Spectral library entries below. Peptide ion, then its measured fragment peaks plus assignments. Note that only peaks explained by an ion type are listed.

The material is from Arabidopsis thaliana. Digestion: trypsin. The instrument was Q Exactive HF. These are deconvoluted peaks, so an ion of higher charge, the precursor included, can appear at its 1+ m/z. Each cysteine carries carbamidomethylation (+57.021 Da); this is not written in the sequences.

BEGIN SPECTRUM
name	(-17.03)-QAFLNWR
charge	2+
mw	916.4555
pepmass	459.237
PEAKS
475.24 999 "y3"
120.08 949 "imm F"
86.10 661 "imm L/I"
588.33 467 "y4"
361.20 374 "y2"
233.16 195 "internal-FL-CO"
175.12 187 "y1"
330.14 114 "b3"
735.39 105 "y5"
155.08 94 "a2"
183.08 84 "b2"
302.15 64 "a3"
261.16 58 "internal-FL"
571.30 48 "y4-NH3"
344.17 40 "y2-NH3"
228.13 39 "internal-LN"
286.15 38 "y4-NH3++"
718.37 37 "y5-NH3"
273.13 26 "internal-NW-CO"
84.05 24 "a1"
375.20 19 "internal-FLN"
159.09 18 "imm W"
301.13 15 "internal-NW"
158.09 13 "y1-NH3"
END SPECTRUM
Certainty: 99%

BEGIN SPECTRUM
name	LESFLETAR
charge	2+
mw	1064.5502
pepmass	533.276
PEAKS
86.10 999 "imm L/I"
823.43 509 "y7"
215.14 506 "a2"
120.08 317 "imm F"
243.13 308 "b2"
175.12 204 "y1"
476.26 144 "y4"
589.33 134 "y5"
102.06 116 "imm E"
952.47 102 "y8"
736.40 82 "y6"
84.04 72 "imm E-H2O"
347.20 59 "y3"
330.17 58 "b3"
74.06 56 "imm T"
312.16 49 "b3-H2O"
590.32 20 "b5"
END SPECTRUM
Certainty: 90%

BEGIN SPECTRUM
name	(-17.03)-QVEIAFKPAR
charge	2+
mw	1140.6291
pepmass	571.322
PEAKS
1141.64 999 "precursor"
689.41 525 "y6"
86.10 372 "imm L/I"
343.21 276 "y3"
618.37 259 "y5"
453.23 192 "b4"
471.30 174 "y4"
340.15 170 "b3"
802.49 142 "y7"
524.27 111 "b5"
425.24 92 "a4"
175.12 82 "y1"
120.08 79 "imm F"
183.11 76 "a2"
211.11 71 "b2"
931.53 66 "y8"
102.06 65 "imm E"
201.12 34 "internal-VE-CO"
276.17 33 "internal-FK"
913.52 31 "y8-H2O"
243.13 29 "internal-EI"
229.12 27 "internal-VE"
215.14 26 "internal-EI-CO"
309.69 24 "y5++"
84.08 23 "imm K-NH3"
312.15 21 "a3"
84.04 18 "a1"
326.18 18 "y3-NH3"
672.38 16 "y6-NH3"
314.17 15 "internal-EIA"
219.11 13 "internal-AF"
END SPECTRUM
Certainty: 99%

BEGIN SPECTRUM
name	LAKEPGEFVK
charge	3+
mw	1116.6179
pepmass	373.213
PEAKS
86.10 999 "imm L/I"
129.10 705 "y1-H2O"
676.37 659 "y6"
1004.54 404 "y9"
200.14 249 "internal-AK"
329.18 231 "internal-AKE"
147.11 229 "y1"
805.41 208 "y7"
787.40 167 "y7-H2O"
84.08 150 "imm K-NH3"
467.25 146 "y8++"
157.13 136 "a2"
120.08 121 "imm F"
130.09 94 "y1-NH3"
393.25 85 "y3"
493.77 85 "y9-H2O++"
246.18 64 "y2"
185.13 64 "b2"
579.31 62 "y5"
442.27 62 "b4"
311.17 62 "internal-AKE-H2O"
431.19 60 "internal-PGEF"
102.06 49 "imm E"
284.12 46 "internal-EPG"
458.74 43 "y8-NH3++"
197.13 24 "y3++"
213.12 23 "b4-NH3++"
221.64 23 "b4++"
522.30 20 "y4"
187.07 19 "internal-GE"
494.26 17 "y9-NH3++"
334.14 16 "internal-GEF"
84.05 16 "imm E-H2O"
END SPECTRUM
Certainty: 99%